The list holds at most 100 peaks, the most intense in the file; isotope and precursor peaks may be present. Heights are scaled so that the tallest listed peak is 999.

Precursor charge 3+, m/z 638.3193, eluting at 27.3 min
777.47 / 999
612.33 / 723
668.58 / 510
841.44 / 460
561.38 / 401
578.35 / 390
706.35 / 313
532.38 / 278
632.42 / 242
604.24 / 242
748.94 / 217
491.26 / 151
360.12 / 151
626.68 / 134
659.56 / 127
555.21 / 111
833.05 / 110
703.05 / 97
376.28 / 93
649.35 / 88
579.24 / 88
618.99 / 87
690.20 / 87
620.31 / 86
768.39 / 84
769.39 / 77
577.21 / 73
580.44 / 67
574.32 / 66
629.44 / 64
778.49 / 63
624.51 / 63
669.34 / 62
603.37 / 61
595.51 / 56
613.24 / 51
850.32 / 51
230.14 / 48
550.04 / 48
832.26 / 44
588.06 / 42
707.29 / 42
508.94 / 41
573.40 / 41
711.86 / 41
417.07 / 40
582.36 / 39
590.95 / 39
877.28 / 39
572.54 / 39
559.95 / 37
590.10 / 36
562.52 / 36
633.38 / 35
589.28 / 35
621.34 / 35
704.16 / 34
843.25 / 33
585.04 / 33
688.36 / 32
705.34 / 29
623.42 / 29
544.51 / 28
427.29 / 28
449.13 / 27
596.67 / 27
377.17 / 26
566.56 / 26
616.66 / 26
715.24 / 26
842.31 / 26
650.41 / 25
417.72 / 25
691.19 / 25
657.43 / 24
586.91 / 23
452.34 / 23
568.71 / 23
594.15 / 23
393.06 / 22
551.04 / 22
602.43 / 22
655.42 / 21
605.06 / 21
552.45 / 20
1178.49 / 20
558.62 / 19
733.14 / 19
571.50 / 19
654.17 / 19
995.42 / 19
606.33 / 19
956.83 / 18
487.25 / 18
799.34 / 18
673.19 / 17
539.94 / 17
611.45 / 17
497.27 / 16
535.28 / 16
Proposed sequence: C[+57.0215]AQGC[+57.0215]IC[+57.0215]K[+229.1629]GASDK[+229.1629]
Confidence: confident
Modifications: carbamidomethylation on C1, carbamidomethylation on C5, carbamidomethylation on C7, a TMT 6/10/11-plex tag on K8 and a TMT 6/10/11-plex tag on K13; Protein: Metallothionein-2 (MT2A, P02795)
Interpreted peaks:
  777.47 y10++
  612.33 y7++
  668.58 b10++
  841.44 y11++
  561.38 y11+++
  578.35 y3+
  706.35 y5+
  532.38 y6++
  604.24 b8++
  748.94 y9++
  491.26 y2+
  360.12 b3+
  703.05 b11-H2O++
  376.28 y1+
  649.35 y4+
  579.24 y3+ isotope
  690.20 b6+
  768.39 y10-H2O++
  577.21 b5+
  850.32 b7+
  707.29 y5+ isotope
  711.86 b11++
  417.07 b4+
  688.36 y5-H2O+
  377.17 y1+ isotope
  650.41 y4+ isotope
  691.19 b6+ isotope

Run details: Source organism: Homo sapiens. The sample: fraction: 17. Protease: trypsin. Instrument: Orbitrap Fusion Lumos (fragmentation by CID). Low-resolution MS/MS; allow 0.5 m/z on fragment masses.